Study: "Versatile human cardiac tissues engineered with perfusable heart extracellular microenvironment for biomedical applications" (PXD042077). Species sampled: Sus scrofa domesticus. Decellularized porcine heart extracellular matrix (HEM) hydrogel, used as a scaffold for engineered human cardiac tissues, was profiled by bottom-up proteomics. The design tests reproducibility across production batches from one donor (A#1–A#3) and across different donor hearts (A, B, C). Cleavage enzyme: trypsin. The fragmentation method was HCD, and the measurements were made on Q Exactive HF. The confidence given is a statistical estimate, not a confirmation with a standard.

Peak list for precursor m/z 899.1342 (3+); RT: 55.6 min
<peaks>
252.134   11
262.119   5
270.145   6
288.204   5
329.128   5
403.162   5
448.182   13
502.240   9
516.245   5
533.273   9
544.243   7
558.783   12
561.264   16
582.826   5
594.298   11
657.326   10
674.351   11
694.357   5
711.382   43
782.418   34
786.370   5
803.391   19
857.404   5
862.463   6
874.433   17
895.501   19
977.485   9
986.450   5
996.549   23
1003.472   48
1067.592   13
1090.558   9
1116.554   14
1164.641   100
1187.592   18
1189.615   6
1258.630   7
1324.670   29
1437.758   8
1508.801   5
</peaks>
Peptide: (+57.02)-FGEGLLEAELAALC(+57.02)PATLAPYYLR 0.40
Precursor neutral mass: 2694.381 Da
Peak labels: {"252.134": "internal-PAT-H2O", "262.119": "b2", "270.145": "internal-PAT", "288.204": "y2", "329.128": "internal-C(+57.02)PA", "448.182": "b4", "533.273": "a5", "561.264": "b5", "582.826": "y10++", "674.351": "b6", "694.357": "y5-NH3", "711.382": "y5", "782.418": "y6", "803.391": "b7", "874.433": "b8", "895.501": "y7", "996.549": "y8", "1003.472": "b9", "1067.592": "y9", "1116.554": "b10", "1164.641": "y10", "1187.592": "b11", "1258.630": "b12", "1324.670": "y11", "1437.758": "y12", "1508.801": "y13"}